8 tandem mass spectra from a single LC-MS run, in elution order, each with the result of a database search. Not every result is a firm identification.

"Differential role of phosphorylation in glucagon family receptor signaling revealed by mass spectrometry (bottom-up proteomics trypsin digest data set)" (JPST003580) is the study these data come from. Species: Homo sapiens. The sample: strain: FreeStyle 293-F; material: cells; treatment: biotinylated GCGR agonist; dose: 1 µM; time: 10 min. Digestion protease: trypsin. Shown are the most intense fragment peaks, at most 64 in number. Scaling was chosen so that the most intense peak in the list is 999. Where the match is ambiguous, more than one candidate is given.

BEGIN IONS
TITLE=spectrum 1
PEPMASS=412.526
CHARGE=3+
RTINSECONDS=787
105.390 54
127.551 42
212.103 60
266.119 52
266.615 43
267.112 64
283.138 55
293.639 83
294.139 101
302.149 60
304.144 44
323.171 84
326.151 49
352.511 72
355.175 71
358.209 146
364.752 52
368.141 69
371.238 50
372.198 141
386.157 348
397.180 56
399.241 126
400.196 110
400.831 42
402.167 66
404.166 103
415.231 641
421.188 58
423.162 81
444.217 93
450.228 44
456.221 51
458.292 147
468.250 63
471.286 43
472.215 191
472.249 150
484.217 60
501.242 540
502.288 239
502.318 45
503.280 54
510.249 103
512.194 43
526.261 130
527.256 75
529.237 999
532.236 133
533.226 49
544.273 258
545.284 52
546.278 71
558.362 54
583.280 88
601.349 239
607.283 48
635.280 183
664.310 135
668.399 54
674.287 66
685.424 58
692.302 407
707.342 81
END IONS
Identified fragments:
358.209,y3 +PNK
415.231,y4 +G
544.273,y5 +E
707.342,y6 +Y
400.196,b3 +[+57.0215]-GRE
529.237,b4 +E
692.302,b5 +Y
526.261,y5-H2O
674.287,b5-H2O
402.167,b6-H2O^2
372.198,a3
501.242,a4
664.310,a5
Proposed sequence: [+57.0215]-GREEYEGPNK, 65%; or another sequence or form, 35%

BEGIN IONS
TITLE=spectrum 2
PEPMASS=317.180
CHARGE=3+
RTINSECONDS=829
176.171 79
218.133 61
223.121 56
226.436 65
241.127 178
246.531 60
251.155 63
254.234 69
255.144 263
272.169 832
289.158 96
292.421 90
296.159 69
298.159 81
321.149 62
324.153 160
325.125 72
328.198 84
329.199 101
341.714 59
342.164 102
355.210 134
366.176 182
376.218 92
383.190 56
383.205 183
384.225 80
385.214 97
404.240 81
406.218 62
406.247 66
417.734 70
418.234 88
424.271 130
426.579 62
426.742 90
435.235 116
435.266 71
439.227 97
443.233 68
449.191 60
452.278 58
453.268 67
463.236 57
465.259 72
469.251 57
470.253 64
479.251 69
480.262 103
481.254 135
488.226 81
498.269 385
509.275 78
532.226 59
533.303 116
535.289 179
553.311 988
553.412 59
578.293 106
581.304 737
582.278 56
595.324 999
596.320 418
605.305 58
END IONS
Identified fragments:
272.169,y2 +PR
498.269,y4 +PE
595.324,y5 +P
298.159,y5^2
376.218,y6^2 +R
426.742,y7^2 +T
355.210,b3 +PTR
255.144,y2-NH3
383.205,y3-H2O
480.262,y4-H2O
241.127,y4-NH3^2
578.293,y5-NH3
289.158,y5-H2O^2
417.734,y7-H2O^2
435.235,b4-NH3
Proposed sequence: PTRPPEPR, 99%

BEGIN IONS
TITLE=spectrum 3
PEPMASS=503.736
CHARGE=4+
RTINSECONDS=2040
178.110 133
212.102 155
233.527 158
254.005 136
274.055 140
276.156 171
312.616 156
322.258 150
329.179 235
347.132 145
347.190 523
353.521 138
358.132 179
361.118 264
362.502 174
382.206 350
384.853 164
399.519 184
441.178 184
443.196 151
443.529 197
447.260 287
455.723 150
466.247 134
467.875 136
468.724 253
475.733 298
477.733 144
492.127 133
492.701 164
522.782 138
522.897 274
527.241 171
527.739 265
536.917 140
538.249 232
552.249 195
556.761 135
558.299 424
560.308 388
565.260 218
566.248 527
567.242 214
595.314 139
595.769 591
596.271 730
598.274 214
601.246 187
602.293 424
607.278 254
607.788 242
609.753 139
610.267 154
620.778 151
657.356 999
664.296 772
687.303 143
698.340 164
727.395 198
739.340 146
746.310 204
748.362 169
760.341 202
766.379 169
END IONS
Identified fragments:
276.156,y2 +EK
347.190,y3 +A
560.308,y5 +NV
657.356,y6 +P
329.179,y6^2
466.247,y8^2 +HH
522.782,y9^2 +I
558.299,y10^2 +A
727.395,y14^2
609.753,b11^2
522.897,b14^3 +HPN
601.246,b11-NH3^2
382.206,int PNVA
Proposed sequence: DQNYPGAIAIHHPNVAEK with a calcium ion in place of two protons (+37.947 Da) (unlocalised), 90%

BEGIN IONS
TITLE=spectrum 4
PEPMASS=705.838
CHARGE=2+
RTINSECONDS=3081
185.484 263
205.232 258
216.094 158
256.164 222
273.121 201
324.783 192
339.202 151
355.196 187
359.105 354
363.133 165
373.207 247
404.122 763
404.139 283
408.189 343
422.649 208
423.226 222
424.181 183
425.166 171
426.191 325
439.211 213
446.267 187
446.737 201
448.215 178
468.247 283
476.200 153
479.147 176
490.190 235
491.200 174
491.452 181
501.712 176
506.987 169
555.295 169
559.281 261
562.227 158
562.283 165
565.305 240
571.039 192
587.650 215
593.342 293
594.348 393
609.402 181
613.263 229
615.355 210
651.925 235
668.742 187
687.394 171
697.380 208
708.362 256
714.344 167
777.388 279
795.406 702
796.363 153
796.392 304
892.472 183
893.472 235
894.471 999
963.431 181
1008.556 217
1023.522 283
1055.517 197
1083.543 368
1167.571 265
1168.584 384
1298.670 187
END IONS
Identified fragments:
446.267,y4
593.342,y5 +F
708.362,y6 +D
795.406,y7 +S
894.471,y8 +V
1167.571,y10 +C[+57.0215]I
404.122,b3 +[+57.0215]-GEC[+57.0215]
777.388,y7-H2O
216.094,a2
Proposed sequence: [+57.0215]-GEC[+57.0215]IVSDFTIGR, 70%; or another sequence or form, 30%

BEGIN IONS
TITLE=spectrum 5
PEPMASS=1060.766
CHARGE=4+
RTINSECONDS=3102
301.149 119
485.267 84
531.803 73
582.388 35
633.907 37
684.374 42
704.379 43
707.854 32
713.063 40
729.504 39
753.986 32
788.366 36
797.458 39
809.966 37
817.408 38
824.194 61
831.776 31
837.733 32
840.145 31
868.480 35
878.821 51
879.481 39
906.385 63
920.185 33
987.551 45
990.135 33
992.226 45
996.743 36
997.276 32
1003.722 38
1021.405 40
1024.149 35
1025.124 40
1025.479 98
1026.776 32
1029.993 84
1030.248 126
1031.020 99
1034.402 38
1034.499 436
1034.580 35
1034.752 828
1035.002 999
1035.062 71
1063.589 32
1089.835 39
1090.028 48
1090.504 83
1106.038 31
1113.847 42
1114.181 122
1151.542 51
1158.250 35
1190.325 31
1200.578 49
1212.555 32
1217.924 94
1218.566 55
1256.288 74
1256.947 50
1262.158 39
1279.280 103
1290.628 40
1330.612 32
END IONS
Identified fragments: no assignments
Proposed sequence: none found

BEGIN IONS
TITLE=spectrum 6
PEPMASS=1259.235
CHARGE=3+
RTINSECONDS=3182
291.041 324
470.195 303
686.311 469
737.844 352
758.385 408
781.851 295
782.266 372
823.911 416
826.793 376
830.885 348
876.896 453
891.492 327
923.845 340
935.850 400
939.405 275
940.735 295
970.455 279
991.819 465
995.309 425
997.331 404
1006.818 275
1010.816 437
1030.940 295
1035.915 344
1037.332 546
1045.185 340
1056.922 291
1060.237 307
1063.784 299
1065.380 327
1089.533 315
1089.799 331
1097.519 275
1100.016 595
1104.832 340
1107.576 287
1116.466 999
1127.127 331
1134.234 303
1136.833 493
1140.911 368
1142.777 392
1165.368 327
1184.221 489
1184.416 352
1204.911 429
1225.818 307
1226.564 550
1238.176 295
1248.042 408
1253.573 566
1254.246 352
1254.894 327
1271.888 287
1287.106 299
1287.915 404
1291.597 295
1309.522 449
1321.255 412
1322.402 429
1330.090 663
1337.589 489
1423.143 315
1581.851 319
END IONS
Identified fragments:
781.851,y15^2
686.311,b7
1253.573,prec-NH3^3
Proposed sequence: GSPEFPAQETPTTFPEEAPTVSPAVAQSNSSEEEAR[+0.9840], 15%; or GSPEFPAQETPTTFPEEAPTVSPAVAQSNSSEEEAR at M+1, 5%; or GSPEFPAQETPTTFPEEAPTVSPAVAQSN[+0.9840]SSEEEAR, 5%; or GSPEFPAQ[+0.9840]ETPTTFPEEAPTVSPAVAQSNSSEEEAR, 5%; or another sequence or form, 70%

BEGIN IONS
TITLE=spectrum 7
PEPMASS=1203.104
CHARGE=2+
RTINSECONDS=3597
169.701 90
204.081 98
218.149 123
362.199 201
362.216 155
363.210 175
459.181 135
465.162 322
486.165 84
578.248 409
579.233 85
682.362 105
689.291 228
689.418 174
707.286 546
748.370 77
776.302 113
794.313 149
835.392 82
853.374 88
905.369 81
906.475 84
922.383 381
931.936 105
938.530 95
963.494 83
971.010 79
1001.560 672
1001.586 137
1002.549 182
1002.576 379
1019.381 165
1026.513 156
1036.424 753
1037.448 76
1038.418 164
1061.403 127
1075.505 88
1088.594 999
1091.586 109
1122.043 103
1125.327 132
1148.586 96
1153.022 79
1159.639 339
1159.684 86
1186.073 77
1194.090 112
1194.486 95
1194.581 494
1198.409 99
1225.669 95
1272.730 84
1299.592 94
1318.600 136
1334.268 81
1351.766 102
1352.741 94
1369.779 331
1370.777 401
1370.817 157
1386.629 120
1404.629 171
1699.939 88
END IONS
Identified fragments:
218.149,y2 +AK
362.199,y4 +GS
689.418,y7 +TLL
1001.560,y10 +PTN
1088.594,y11 +S
1159.639,y12 +A
1272.730,y13 +L
1369.779,y14 +P
971.010,y19^2
465.162,b3 +[+57.0215]-DYE
578.248,b4 +I
707.286,b5 +E
794.313,b6 +S
922.383,b7 +Q
1036.424,b8 +N
1404.629,b12
1351.766,y14-H2O
1352.741,y14-NH3
689.291,b5-H2O
776.302,b6-H2O
905.369,b7-NH3
1019.381,b8-NH3
1299.592,b11-H2O
1386.629,b12-H2O
1194.090,prec-H2O^2
1194.581,prec-NH3^2
459.181,int ESQN
1370.777,y14 isotope
Proposed sequence: [+57.0215]-DYEIESQNPLASPTNTLLGSAK, 75%; or another sequence or form, 25%

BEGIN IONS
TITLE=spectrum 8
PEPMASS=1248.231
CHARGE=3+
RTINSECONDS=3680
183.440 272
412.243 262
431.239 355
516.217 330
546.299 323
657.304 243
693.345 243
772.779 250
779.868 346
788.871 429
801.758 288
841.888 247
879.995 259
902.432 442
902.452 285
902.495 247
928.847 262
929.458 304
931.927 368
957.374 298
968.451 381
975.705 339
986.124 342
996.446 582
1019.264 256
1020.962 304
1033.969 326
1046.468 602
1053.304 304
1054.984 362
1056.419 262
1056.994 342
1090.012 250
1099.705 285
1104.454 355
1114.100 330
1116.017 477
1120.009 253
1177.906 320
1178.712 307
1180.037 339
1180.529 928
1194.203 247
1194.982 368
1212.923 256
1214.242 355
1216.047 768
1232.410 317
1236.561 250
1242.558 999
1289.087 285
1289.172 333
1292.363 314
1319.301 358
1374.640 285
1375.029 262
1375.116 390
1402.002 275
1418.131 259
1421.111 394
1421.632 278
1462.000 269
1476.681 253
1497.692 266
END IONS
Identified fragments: no assignments
Proposed sequence: no reliable match